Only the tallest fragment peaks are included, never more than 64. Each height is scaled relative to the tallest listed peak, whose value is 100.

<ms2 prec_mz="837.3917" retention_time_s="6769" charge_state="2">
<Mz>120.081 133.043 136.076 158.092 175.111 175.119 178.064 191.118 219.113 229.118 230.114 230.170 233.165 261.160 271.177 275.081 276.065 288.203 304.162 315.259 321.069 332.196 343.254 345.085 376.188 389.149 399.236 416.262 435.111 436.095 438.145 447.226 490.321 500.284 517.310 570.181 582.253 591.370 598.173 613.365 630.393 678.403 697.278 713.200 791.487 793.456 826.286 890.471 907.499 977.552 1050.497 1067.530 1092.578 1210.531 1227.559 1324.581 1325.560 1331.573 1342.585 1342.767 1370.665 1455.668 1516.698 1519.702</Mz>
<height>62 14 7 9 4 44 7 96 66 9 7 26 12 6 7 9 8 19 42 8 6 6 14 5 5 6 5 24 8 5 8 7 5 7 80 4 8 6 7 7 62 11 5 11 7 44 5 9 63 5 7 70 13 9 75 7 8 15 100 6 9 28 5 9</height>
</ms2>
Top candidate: AFLDC[Carbamidomethyl]C[Carbamidomethyl]NYITQLR
P(correct): 99%
Molecular formula: C72H112N20O22S2
Calculated monoisotopic mass: 1672.7701 Da
Share of listed intensity explained: 82%
Backbone bonds with an ion: 11 of 12
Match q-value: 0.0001
From protein: Complement C3 (C3, A0ABI8ASK7)
Location: 724-736
Ion assignments: 175.12 [y1], 288.20 [y2], 416.26 [y3], 517.31 [y4], 630.39 [y5], 793.46 [y6], 907.50 [y7], 1067.53 [y8], 1227.56 [y9], 1342.59 [y10], 1455.67 [y11], 219.11 [b2], 332.20 [b3], 447.23 [b4], 158.09 [y1-NH3], 271.18 [y2-NH3], 399.24 [y3-NH3], 500.28 [y4-NH3], 613.37 [y5-NH3], 890.47 [y7-NH3], 1050.50 [y8-NH3], 1210.53 [y9-NH3], 1324.58 [y10-H2O], 1325.56 [y10-NH3], 191.12 [a2], 229.12 [int(LD)], 230.11 [int(TQ)], 233.17 [int(FL-CO)], 261.16 [int(FL)], 275.08 [int(C[Carbamidomethyl]N)], 276.07 [int(DC[Carbamidomethyl])], 321.07 [int(C[Carbamidomethyl]C[Carbamidomethyl])], 376.19 [int(FLD)], 389.15 [int(LDC[Carbamidomethyl])], 435.11 [int(C[Carbamidomethyl]C[Carbamidomethyl]N)], 436.10 [int(DC[Carbamidomethyl]C[Carbamidomethyl])], 438.15 [int(C[Carbamidomethyl]NY)], 598.17 [int(C[Carbamidomethyl]C[Carbamidomethyl]NY)], 120.08 [Imm-F], 133.04 [Imm-C(cam)], 136.08 [Imm-Y]

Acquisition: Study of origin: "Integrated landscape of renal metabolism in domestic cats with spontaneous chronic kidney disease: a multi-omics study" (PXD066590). The origin of the sample is Felis catus. Recorded for this sample: material: kidney medulla. Digest: trypsin. For these measurements the instrument was Orbitrap Fusion Lumos.